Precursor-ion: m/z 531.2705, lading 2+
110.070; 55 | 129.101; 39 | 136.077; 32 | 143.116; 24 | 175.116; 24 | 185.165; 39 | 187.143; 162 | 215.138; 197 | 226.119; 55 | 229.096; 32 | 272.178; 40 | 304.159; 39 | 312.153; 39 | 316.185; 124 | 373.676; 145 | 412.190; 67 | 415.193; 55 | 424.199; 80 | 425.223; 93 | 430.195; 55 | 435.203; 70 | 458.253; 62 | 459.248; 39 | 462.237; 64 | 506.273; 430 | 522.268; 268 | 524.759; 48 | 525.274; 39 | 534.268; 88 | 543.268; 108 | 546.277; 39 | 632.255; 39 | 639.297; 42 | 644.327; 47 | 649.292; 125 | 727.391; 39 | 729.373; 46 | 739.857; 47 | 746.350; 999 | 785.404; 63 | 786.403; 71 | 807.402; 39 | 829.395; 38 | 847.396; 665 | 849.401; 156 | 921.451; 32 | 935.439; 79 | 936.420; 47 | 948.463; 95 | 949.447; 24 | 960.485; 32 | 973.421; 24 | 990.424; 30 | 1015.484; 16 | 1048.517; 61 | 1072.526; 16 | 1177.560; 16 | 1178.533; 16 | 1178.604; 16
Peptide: TLTPDVMER [firm, 99%]
Elemental formula: C44H76N12O16S
Theoretical neutral mass: 1060.5223 Da
Intensity explained: 57%
Cleavages seen: 8 of 8
Species: Sus scrofa
Neutral mass: 1060.526 Da
Stretches of unproven order: none
Fragment assignments:
m/z 746.35: y6
m/z 847.40: y7
m/z 522.27: prec-H2O²⁺
m/z 215.14: b2
m/z 187.14: a2
m/z 373.68: y6²⁺
m/z 649.29: y5
m/z 316.19: b3
m/z 534.27: y4
m/z 424.20: y7²⁺
m/z 435.20: y3
m/z 415.19: y7-H2O²⁺
m/z 304.16: y2
m/z 312.15: internal-PDV
m/z 829.40: y7-H2O
m/z 960.49: y8
m/z 175.12: y1

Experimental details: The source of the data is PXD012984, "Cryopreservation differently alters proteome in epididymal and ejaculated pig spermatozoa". Derived from Sus scrofa domesticus. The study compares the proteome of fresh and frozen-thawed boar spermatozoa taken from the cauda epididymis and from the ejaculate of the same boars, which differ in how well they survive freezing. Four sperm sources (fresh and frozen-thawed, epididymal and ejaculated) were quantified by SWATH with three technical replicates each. Sample conditions: material: spermatozoa. Peptides were produced with trypsin as the protease. Mass spectrometer: TripleTOF 5600.